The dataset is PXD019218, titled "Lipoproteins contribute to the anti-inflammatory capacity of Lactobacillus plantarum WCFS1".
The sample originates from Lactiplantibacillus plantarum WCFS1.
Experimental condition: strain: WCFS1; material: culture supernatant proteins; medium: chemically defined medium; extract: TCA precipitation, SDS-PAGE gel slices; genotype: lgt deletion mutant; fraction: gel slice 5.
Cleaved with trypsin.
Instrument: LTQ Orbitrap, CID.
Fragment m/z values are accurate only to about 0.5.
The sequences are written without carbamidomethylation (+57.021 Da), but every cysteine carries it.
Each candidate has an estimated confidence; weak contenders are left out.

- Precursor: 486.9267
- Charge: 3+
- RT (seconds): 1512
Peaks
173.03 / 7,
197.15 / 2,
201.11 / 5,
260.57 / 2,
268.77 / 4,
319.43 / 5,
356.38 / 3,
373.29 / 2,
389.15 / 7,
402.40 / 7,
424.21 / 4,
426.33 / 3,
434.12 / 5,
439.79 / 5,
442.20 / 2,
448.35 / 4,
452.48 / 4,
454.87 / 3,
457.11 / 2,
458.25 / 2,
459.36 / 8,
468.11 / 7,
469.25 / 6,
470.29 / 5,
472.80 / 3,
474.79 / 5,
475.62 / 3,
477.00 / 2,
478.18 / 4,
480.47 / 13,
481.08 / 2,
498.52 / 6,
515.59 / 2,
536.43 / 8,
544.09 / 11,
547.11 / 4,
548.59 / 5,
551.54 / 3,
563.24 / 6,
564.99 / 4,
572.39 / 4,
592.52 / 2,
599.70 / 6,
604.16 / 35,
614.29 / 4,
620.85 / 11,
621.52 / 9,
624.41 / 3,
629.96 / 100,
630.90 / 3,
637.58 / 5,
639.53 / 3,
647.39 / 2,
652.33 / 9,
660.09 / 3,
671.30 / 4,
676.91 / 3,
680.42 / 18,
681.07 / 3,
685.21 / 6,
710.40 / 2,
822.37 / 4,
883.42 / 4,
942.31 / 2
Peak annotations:
536.43	y4
637.58	y5 +T
544.09	y9++
572.39	y10++ +G
629.96	y11++ +N[Deamidated]
680.42	y12++ +T
201.11	b2 +VT
373.29	b4 +N[Deamidated]G
822.37	b8
620.85	y11-H2O++
Putative IDs:
1) VTN[Deamidated]GGKTYTFTLR: good, 95%
Precursor error: +4.7 ppm
Matched intensity: 39%
Bond coverage: 6 of 12
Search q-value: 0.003
Neutral mass: 1457.758 Da
Residues the ladder does not order: G5-Y8, F10-R13